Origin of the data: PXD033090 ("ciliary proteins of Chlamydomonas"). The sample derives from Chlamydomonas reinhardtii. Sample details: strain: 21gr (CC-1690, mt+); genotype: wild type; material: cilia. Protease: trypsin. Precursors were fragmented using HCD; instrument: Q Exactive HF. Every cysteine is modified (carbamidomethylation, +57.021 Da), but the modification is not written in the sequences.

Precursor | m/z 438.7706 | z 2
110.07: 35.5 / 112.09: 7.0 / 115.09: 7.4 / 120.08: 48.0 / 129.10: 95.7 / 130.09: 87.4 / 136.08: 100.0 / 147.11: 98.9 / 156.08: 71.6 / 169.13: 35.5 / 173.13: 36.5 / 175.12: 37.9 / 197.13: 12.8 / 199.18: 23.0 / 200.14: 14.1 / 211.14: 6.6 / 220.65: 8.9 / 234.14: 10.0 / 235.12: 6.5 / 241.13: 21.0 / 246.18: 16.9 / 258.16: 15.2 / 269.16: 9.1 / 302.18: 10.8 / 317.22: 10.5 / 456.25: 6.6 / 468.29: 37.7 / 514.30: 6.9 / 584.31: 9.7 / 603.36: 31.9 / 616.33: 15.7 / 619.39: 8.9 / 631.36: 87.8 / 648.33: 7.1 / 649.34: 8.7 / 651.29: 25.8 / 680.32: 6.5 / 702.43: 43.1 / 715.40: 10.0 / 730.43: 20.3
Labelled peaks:
147.11 → y1 +K
246.18 → y2 +V
619.39 → y5 +PLY
258.16 → b2 +TR
468.29 → b4 +PL
631.36 → b5 +Y
730.43 → b6 +V
129.10 → y1-18
130.09 → y1-17
241.13 → b2-17
603.36 → a5
702.43 → a6
211.14 → internal PL
112.09 → Imm-R-17
136.08 → Imm-Y
Rank 1: TRPLYVK
How sure: confident
Formula: C41H69N11O10
Mass error: +4.3 ppm
Bond coverage: 4 of 6
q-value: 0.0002
Taxon: Chlamydomonas reinhardtii
Measured neutral mass: 875.527 Da
Order taken from the database: T1-R2, P3-L4